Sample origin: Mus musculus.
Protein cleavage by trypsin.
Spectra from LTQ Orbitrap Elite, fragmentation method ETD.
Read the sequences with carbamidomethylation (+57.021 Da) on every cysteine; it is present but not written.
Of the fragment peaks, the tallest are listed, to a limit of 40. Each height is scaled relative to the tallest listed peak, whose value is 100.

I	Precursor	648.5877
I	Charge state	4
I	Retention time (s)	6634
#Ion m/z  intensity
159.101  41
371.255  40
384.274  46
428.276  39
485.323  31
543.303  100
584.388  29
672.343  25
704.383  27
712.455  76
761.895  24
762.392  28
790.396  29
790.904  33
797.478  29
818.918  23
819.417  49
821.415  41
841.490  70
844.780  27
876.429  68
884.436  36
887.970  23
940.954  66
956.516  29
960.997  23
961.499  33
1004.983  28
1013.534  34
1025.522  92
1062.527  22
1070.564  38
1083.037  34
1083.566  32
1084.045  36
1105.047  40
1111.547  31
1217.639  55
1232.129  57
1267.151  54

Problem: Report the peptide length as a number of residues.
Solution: 23 residues in total.

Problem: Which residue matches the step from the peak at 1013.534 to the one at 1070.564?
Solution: The interval measures 57.030 and matches glycine (G), residue mass 57.021.

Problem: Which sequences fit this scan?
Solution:
  IRPTVQEDGGDVIYRGFEDGIVR - 99%

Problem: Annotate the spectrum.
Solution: {"z1 +R": 159.101, "z3 +IV": 371.255, "z4 +G": 428.276, "z5 +D": 543.303, "z6 +E": 672.343, "z7 +F": 819.417, "z8 +G": 876.429, "z12(2+)": 704.383, "z13(2+) +D": 761.895, "z14(2+) +G": 790.396, "z15(2+) +G": 818.918, "z17(2+) +ED": 940.954, "z18(2+) +Q": 1004.983, "z20(2+) +TV": 1105.047, "z22(3+) +RP": 821.415, "c3 +IRP": 384.274, "c4 +T": 485.323, "c5 +V": 584.388, "c6 +Q": 712.455, "c7 +E": 841.490, "c8 +D": 956.516, "c9 +G": 1013.534, "c10 +G": 1070.564, "c17(2+)": 960.997, "c18(2+) +E": 1025.522, "c19(2+) +D": 1083.037, "c20(2+) +G": 1111.547, "c22(2+) +IV": 1217.639, "z13(2+) iso1": 762.392, "z14(2+) iso1": 790.904, "c17(2+) iso1": 961.499}

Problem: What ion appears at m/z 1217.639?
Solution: m/z 1217.639 is assigned as c22(2+), that is, the first 22 residues (IRPTVQEDGGDVIYRGFEDGIV), charge 2+.

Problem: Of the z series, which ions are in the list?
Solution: z1, z3, z4, z5, z6, z7, z8, z12, z13, z14, z15, z17, z18, z20 and z22.